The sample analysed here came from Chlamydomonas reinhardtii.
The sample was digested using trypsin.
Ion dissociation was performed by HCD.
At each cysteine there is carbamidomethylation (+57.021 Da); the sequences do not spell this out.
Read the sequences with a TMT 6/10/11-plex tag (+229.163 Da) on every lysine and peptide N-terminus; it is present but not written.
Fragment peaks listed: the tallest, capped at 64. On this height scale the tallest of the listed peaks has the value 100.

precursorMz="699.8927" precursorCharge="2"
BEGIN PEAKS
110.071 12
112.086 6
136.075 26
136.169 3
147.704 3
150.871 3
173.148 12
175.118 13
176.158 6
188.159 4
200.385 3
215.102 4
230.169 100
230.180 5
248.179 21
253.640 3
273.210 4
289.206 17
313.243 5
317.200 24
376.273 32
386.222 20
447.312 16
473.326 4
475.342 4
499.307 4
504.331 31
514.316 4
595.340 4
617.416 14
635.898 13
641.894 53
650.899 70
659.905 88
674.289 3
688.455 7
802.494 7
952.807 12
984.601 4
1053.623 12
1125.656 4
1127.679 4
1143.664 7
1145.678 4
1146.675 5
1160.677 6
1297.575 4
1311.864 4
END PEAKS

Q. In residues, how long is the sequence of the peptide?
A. 9 residues.

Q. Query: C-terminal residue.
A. Residue: lysine (K).

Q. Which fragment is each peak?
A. 376.273 = y1 | 447.312 = y2 | 504.331 = y3 | 617.416 = y4 | 688.455 = y5 | 802.494 = y6 | 317.200 = b1 | 984.601 = y8-98 | 386.222 = b2-98 | 499.307 = b3-98 | 289.206 = a1 | 650.899 = prec-98(2+) | 230.169 = intact tag

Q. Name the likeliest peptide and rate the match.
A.
1. SS[Phospho]LNALGAK | very high, 98%

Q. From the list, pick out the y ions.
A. y1, y2, y3, y4, y5 and y6.